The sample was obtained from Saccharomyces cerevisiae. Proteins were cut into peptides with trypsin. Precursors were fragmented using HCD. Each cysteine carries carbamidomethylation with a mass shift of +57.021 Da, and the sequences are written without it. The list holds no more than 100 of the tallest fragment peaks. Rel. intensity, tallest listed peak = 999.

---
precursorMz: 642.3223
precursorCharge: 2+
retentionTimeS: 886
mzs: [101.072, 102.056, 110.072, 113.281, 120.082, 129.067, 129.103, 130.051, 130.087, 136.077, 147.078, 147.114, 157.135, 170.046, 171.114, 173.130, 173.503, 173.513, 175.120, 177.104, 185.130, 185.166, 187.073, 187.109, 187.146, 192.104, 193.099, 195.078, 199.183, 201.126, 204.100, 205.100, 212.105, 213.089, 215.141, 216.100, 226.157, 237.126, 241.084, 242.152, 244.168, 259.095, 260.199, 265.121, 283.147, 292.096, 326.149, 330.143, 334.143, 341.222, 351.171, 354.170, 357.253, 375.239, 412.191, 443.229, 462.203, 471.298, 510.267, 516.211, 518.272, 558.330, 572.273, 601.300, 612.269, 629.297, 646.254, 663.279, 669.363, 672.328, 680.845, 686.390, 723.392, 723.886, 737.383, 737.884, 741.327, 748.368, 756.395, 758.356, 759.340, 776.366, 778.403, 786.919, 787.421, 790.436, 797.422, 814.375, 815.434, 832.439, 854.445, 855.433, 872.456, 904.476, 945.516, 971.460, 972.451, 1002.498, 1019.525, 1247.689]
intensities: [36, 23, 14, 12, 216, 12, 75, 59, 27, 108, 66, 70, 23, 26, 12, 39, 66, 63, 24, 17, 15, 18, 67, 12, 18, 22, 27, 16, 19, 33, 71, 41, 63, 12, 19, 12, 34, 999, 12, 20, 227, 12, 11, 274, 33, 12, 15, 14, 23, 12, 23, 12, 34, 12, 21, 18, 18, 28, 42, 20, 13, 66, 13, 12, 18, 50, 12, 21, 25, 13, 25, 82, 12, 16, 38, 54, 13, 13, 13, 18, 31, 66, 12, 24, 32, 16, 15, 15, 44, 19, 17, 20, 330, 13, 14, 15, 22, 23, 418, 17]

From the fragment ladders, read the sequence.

Precursor: m/z 642.3223; charge: 2+; neutral mass: 1282.630 Da.

y ladder from the C-terminus, baseline water + proton = 19.018:
y1 147.114: +128.096 = K
y2 244.168: +97.054 = P
y3 357.253: +113.085 = L/I
y4 471.298: +114.045 = N
y5 558.330: +87.032 = S
y6 686.390: +128.060 = Q
y7 815.434: +129.044 = E
y8 872.456: +57.022 = G
y9 1019.525: +147.069 = F
From the last y ion to the intact peptide (MH+): 264.11 = a gap that fits T + Y (order open)

b ladder (N-terminus first), start = proton (1.007):
b2 265.121: +264.114 = a gap that fits T + Y (order open)
b3 412.191: +147.070 = F

Together the steps give [264.114]FGEQSNLPK, with each open stretch written as its mass. L stands for leucine or isoleucine, which have the same mass.

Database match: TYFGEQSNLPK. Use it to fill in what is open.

264.114 = TY (calculated 264.111)
The whole peptide comes to 1282.619 Da, against 1282.630 measured.

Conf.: very strong
Labelled peaks:
  147.114 y1
  244.168 y2
  357.253 y3
  471.298 y4
  558.330 y5
  686.390 y6
  815.434 y7
  872.456 y8
  1019.525 y9
  510.267 y9 2+
  265.121 b2
  412.191 b3
  129.103 y1-H2O
  130.087 y1-NH3
  226.157 y2-H2O
  669.363 y6-NH3
  797.422 y7-H2O
  854.445 y8-H2O
  855.433 y8-NH3
  1002.498 y9-NH3
  237.126 a2
  177.104 FG-CO internal
  187.073 GE internal
  205.100 FG internal
  216.100 QS internal
  330.143 QSN internal
  334.143 FGE internal
  443.229 QSNL internal
  462.203 FGEQ internal
  101.072 immonium Q
  102.056 immonium E
  120.082 immonium F
  136.077 immonium Y